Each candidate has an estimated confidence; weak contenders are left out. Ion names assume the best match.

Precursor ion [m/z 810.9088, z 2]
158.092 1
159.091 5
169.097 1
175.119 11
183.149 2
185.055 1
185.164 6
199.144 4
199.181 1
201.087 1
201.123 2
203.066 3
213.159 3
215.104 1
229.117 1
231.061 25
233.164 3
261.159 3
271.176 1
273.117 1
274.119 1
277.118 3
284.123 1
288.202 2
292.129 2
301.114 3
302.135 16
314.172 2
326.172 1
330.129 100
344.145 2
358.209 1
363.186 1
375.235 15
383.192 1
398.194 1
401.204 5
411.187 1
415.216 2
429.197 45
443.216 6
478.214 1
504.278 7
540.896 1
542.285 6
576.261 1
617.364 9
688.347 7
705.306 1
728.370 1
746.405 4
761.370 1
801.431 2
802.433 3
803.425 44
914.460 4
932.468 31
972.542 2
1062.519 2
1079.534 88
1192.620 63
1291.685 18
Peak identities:
y1: 175.119
y2: 288.202
y3: 375.235
y4: 504.278
y5: 617.364
y6: 746.405
y7: 803.425
y8: 932.468
y9: 1079.534
y10: 1192.620
y11: 1291.685
b2: 231.061
b3: 330.129
b4: 429.197
b5: 542.285
y1-NH3: 158.092
y2-NH3: 271.176
y3-NH3: 358.209
y8-H2O: 914.460
y9-NH3: 1062.519
b4-H2O: 411.187
a2: 203.066
a3: 302.135
a4: 401.204
int VI-CO: 185.164
int VV: 199.144
int SL: 201.123
int VI: 213.159
int DV: 215.104
int IF-CO: 233.164
int IF: 261.159
int FE: 277.118
int DVV: 314.172
Leading candidate: DDVVIFEGELESLR (prob. 0.99)
Formula: C71H113N17O26; Mass error: -0.8 ppm; Matched intensity: 91%; Backbone bonds with an ion: 12 of 13; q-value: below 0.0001; Protein match: Translation initiation factor IF-2 (infB, Q9HV55); Protein positions: 784-797

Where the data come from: The biological material was derived from Pseudomonas aeruginosa PAO1. Protein digestion was performed with trypsin. Spectrometer: Q Exactive.